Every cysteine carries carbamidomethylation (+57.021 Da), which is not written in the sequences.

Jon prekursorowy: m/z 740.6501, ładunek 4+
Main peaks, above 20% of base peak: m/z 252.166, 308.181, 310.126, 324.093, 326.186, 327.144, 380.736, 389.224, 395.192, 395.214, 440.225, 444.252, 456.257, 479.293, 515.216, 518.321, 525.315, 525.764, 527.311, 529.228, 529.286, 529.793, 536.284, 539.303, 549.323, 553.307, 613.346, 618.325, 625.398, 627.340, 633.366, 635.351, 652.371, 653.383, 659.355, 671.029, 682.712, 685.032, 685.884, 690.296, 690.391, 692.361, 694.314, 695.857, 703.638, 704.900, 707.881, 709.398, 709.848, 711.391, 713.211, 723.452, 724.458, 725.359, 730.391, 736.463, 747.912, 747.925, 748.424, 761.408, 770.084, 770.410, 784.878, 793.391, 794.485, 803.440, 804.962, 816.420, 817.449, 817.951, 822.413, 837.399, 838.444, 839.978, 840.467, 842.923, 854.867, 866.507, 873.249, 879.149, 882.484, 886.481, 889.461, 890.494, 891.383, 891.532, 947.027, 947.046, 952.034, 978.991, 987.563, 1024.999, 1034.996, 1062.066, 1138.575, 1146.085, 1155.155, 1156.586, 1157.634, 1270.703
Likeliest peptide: NPDILVGENDLTALSHLHEPAVLHNLK
Conf.: 99%
Competing matches: none found
Modifications: none; Molecular formula: C131H211N37O41; Monoisotopic mass: 2958.5563 Da; Mass error: +5.1 ppm; Share of listed intensity explained: 24%; Species: Mus musculus; Measured neutral mass: 2958.571 Da; Stretches of unproven order: N1-L5, N9-D10, A13-L14, S15-H16, H18-E19, V22-K27
Peaks accounted for: 553.31 [b5], 635.35 [b6-NH3], 652.37 [b6], 692.36 [b7-NH3], 709.40 [b7], 723.45 [y6], 747.91 [y13^2], 770.08 [y21^3], 794.49 [y7], 838.44 [b8], 839.98 [y15^2], 890.49 [y16^2], 891.53 [y8], 947.05 [y17^2], 1146.09 [y21-NH3^2], 1157.63 [y10], 1270.70 [y11]

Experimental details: Taxon: Mus musculus. Sample conditions: method: nanoLC-MS/MS, timsTOF Pro. Digestion of the proteins employed trypsin.